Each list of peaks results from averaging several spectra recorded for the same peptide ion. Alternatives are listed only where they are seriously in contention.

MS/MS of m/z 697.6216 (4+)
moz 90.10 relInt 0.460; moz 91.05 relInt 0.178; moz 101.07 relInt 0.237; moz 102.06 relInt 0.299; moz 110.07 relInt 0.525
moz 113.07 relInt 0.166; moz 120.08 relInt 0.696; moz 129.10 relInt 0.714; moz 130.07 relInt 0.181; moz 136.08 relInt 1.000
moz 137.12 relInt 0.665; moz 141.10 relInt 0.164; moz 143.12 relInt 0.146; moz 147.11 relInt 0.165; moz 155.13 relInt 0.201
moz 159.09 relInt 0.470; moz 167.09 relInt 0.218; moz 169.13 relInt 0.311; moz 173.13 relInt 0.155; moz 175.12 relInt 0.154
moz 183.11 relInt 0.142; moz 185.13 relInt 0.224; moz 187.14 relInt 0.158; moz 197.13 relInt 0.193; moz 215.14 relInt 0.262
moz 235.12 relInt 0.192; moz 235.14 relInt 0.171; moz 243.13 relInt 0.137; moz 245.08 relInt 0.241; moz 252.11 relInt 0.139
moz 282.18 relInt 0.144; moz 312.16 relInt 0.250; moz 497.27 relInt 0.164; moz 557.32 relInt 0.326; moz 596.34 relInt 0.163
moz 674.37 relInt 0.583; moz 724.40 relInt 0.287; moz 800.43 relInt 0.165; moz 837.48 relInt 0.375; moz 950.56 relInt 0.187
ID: NHK[+8.0142]LQILADEYLPVDEGGIPHDGLK[+8.0142]
Confidence: low, 60%
Identified fragments: 136.08 = immonium Y; 137.12 = y1-H2O; 674.37 = y6; 110.07 = immonium H; 102.06 = immonium E; 312.16 = internal PVD; 101.07 = immonium Q; 155.13 = y1; 800.43 = y15-H2O++; 252.11 = b2

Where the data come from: Species: Escherichia coli. Fragmentation technique: HCD.